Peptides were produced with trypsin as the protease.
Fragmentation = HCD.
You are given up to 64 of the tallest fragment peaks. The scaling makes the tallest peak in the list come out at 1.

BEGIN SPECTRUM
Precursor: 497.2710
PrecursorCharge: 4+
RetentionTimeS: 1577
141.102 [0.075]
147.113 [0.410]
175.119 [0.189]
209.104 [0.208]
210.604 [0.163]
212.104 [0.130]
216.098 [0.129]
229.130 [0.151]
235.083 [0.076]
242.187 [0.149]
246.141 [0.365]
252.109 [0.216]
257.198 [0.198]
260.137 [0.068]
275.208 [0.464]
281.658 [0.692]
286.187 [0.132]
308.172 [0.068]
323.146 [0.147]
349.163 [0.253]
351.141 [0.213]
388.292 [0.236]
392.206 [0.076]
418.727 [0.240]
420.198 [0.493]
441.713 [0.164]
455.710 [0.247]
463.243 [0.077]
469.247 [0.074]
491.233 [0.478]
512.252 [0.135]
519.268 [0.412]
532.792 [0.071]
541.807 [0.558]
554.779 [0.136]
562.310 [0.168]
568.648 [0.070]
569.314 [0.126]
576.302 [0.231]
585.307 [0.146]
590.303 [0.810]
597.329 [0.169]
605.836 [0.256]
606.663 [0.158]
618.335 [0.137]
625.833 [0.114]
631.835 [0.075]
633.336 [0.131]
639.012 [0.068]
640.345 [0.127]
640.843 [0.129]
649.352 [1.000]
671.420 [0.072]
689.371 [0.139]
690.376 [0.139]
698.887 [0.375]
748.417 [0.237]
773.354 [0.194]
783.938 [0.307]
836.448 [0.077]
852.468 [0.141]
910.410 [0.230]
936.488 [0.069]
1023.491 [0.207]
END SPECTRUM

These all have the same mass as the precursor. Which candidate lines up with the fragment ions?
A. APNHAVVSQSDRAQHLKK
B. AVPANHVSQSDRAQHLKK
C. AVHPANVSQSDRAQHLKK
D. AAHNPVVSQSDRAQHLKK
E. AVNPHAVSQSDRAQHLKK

A. Matched b and y ions by option: 18 for A, 10 for B, 11 for C, 12 for D and 12 for E.

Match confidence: 0.99
Peak annotations: {"a2": 141.102, "y1": 147.113, "HA internal": 209.104, "b4²⁺": 210.604, "PN internal": 212.104, "SQ internal": 216.098, "LK internal": 242.187, "NH internal": 252.109, "y2-H2O": 257.198, "y2": 275.208, "HAV internal": 308.172, "NHA internal": 323.146, "PNH internal": 349.163, "y3": 388.292, "a4": 392.206, "b4": 420.198, "a5": 463.243, "b5": 491.233, "PNHAV internal": 519.268, "y9²⁺": 541.807, "a6": 562.310, "y15³⁺": 568.648, "b6": 590.303, "y10²⁺": 605.836, "y16³⁺": 606.663, "PNHAVV internal": 618.335, "y17³⁺": 639.012, "y11-H2O²⁺": 640.345, "y11-NH3²⁺": 640.843, "y11²⁺": 649.352, "b7": 689.371, "y12-NH3²⁺": 690.376, "y12²⁺": 698.887, "y13²⁺": 748.417, "y14²⁺": 783.938, "y15²⁺": 852.468}